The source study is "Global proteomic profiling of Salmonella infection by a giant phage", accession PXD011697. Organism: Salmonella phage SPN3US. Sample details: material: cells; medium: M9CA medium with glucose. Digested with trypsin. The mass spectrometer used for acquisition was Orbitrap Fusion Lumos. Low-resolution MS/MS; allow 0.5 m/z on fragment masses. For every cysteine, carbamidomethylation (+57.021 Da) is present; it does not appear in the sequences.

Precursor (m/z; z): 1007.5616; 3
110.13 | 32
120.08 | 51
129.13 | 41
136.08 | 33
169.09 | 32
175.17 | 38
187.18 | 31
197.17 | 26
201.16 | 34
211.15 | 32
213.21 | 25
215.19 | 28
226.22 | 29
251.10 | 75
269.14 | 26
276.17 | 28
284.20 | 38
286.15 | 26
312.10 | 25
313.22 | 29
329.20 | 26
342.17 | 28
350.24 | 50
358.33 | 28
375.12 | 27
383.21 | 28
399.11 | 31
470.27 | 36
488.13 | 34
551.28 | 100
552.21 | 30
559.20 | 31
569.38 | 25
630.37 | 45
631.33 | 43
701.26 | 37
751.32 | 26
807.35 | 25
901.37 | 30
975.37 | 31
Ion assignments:
284.20: y2
551.28: y5
807.35: y15(2+)
251.10: b2
350.24: b3
129.13: y1-18
276.17: y5(2+) or b5(2+)
110.13: imm(H)
120.08: imm(F)
552.21: y5 13C
Peptide: LHVSLDGIM(+15.99)KPVTSGFGFIDLIIPGLHK
Certainty: 60%
Lower-ranked matches: none of these 40%
Measured neutral mass: 3019.663 Da